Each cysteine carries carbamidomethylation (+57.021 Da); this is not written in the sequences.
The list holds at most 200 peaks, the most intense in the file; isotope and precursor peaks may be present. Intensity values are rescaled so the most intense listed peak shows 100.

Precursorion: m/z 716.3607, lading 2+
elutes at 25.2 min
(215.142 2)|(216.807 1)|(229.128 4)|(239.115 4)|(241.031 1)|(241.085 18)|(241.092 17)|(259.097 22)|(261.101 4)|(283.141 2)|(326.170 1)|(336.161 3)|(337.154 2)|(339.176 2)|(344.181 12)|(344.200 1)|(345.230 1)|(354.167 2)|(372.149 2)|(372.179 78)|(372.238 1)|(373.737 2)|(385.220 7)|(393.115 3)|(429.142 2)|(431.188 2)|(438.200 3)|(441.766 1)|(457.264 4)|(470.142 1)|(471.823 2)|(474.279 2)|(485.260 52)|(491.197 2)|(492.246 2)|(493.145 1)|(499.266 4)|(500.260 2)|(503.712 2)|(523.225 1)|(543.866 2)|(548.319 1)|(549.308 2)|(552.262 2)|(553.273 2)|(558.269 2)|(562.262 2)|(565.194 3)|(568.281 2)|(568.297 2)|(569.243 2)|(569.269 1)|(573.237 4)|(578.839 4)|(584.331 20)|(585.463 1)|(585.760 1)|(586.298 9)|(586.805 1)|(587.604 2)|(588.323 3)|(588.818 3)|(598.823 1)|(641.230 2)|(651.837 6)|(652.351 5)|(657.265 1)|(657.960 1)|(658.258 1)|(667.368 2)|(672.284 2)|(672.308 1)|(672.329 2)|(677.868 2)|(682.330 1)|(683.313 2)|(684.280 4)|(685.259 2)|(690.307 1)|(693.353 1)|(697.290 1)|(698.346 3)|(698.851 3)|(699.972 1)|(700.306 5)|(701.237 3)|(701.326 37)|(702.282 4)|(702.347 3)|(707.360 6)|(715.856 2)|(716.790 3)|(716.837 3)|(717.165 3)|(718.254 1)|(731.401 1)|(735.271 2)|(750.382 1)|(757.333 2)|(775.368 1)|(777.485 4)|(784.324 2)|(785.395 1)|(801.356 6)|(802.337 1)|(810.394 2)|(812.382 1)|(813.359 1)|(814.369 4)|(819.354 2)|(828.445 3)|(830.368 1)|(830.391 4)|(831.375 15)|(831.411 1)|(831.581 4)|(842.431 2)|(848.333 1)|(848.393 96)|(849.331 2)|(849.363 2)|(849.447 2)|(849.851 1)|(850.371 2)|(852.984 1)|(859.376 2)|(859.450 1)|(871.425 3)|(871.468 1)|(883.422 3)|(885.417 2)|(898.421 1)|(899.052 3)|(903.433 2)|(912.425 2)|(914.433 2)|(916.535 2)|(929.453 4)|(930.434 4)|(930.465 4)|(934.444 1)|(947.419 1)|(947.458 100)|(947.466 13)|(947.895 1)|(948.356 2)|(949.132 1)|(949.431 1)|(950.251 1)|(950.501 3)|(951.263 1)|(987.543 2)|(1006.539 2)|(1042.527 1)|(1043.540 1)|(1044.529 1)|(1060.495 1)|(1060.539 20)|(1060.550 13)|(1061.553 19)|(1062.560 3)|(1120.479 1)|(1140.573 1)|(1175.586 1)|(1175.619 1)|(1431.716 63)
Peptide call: (+42.01)-SELIVFDSNHTK (0.99)
PTMs: acetylation on the N-terminus
Molecular formula: C63H98N16O22
Precursor error: +1.9 ppm
Explained intensity: 65%
Backbone bonds with an ion: 9 of 11
Protein: Protein transport protein SEC13 (PBANKA_1445400, A0A509AR48)
Annotation:
| m/z | ion |
|---|---|
| 947.46 | y8 |
| 848.39 | y7 |
| 372.18 | b3 |
| 1431.72 | p |
| 485.26 | b4 |
| 701.33 | y6 |
| 259.10 | b2 |
| 1060.54 | y9 |
| 584.33 | b5 |
| 241.09 | b2-18 |
| 831.38 | y7-17 |
| 344.18 | a3 |
| 586.30 | y5 |
| 385.22 | y3 |
| 707.36 | p-18^2 |
| 651.84 | y11^2 |
| 929.45 | y8-18 |
| 930.43 | y8-17 |
| 499.27 | y4 |
| 457.26 | a4 |
| 830.39 | y7-18 |
| 239.12 | HT internal |
| 568.28 | y5-18 |
| 683.31 | y6-18 |
| 354.17 | b3-18 |
| 731.40 | b6 |
| 569.27 | y5-17 |
| 1042.53 | y9-18 |

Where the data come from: Protein cleavage by trypsin. For these measurements the instrument was timsTOF Pro.